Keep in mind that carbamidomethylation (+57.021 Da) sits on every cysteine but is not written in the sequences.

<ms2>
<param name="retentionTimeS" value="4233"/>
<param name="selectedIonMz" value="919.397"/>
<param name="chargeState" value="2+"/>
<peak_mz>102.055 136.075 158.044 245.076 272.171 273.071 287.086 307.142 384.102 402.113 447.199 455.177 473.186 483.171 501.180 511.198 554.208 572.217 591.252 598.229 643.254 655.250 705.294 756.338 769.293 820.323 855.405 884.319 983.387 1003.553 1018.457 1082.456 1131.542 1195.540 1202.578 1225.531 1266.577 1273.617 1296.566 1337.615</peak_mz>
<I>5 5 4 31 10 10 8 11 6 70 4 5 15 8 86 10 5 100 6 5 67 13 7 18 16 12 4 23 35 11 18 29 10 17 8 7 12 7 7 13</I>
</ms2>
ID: [Acetyl]-DDEVAALVVDNGSGM[Oxidation]CK
How sure: 0.99
Modifications: acetylation on the N-terminus and oxidation on M15; Elemental formula: C73H120N20O31S2; Calculated monoisotopic mass: 1836.7870 Da; Intensity explained: 93%; Bonds covered: 14 of 16; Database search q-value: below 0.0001; Protein: Actin, non-muscle 6.2-like (LOC116294017, A0A6P8HNZ1); Neutral mass: 1836.779 Da; Order taken from the database: G14-M15, C16-K17
Peak labels: 307.142: y2; 511.198: y4; 598.229: y5; 655.250: y6; 769.293: y7; 884.319: y8; 983.387: y9; 1082.456: y10; 1195.540: y11; 1266.577: y12; 1337.615: y13; 158.044: b1; 273.071: b2; 402.113: b3; 501.180: b4; 572.217: b5; 643.254: b6; 756.338: b7; 855.405: b8; 447.199: y4-CH4SO; 591.252: y6-CH4SO; 705.294: y7-CH4SO; 820.323: y8-CH4SO; 1018.457: y10-CH4SO; 1131.542: y11-CH4SO; 1202.578: y12-CH4SO; 1273.617: y13-CH4SO; 384.102: b3-H2O; 483.171: b4-H2O; 554.208: b5-H2O; 245.076: a2; 473.186: a4; 102.055: imm. E

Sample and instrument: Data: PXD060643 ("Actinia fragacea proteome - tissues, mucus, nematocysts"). Source organism: Actinia fragacea. Recorded for this sample: material: nematocysts; extract: SDT buffer protein extract, trypsin digest. Digestion was done with trypsin. Instrument for these spectra: Q Exactive HF.